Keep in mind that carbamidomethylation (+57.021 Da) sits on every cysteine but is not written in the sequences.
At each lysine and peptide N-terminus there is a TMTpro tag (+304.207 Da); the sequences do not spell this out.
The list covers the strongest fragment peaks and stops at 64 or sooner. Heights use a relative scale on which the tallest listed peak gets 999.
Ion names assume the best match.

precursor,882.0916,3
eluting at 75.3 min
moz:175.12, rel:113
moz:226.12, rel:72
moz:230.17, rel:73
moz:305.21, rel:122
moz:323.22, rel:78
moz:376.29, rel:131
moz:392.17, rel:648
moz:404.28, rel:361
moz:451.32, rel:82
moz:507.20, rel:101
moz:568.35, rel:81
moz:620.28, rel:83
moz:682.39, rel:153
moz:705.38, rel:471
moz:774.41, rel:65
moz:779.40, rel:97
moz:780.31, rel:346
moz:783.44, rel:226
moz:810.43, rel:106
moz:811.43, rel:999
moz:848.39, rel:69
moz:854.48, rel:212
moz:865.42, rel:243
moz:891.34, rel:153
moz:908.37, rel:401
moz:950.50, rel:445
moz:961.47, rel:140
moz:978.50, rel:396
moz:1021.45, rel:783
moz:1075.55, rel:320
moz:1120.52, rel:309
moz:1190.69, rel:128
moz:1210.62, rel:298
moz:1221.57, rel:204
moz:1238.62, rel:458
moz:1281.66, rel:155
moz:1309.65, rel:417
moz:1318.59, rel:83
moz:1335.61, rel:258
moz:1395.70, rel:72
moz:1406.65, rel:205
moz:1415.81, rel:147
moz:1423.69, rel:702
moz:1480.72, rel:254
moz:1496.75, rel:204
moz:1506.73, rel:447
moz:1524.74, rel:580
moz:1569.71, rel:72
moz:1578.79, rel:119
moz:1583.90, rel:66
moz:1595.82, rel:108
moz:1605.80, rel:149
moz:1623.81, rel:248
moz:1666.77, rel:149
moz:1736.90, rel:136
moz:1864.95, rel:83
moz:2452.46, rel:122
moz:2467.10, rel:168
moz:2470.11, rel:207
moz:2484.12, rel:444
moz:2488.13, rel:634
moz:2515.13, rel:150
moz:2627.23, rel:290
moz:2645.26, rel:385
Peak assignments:
y1 +R 175.12
y3 +GC 392.17
y4 +D 507.20
y5 +L 620.28
y6 +C 780.31
y7 +Q 908.37
y8 +L 1021.45
y9 +V 1120.52
y10 +T 1221.57
y11 +N 1335.61
y12 +A 1406.65
y13 +Y 1569.71
y14 +P 1666.77
b3 +RED 705.38
b4 +C 865.42
b5 +L 978.50
b6 +P 1075.55
b7 +Y 1238.62
b8 +A 1309.65
b9 +N 1423.69
b10 +T 1524.74
b11 +V 1623.81
b12 +L 1736.90
b13 +Q 1864.95
y7-NH3 891.34
y11-NH3 1318.59
b4-NH3 848.39
b5-NH3 961.47
b10-H2O 1506.73
b11-H2O 1605.80
a5 950.50
a7 1210.62
a8 1281.66
a9 1395.70
a10 1496.75
a11 1595.82
intact tag 305.21
First choice: REDCLPYANTVLQCLDGCR, probability 99%
Modified residues: only the fixed ones; Molecular formula: C103[13C]7H179N31[15N]2O36S3; Matched intensity: 63%; Cleavages seen: 15 of 18; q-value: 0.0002; Precursor neutral mass: 2643.253 Da; Order not shown by the fragments: R1-D3, G17-C18

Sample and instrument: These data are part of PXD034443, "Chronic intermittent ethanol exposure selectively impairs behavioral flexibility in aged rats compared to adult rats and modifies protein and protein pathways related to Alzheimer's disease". Sample organism: Rattus norvegicus. Sample conditions: material: hippocampus; time: aged (70 weeks old at start); tmt mix: ethanol gavage and water gavage rats; fraction: 22. Digestion enzyme: trypsin. The measurements were made on Q Exactive HF.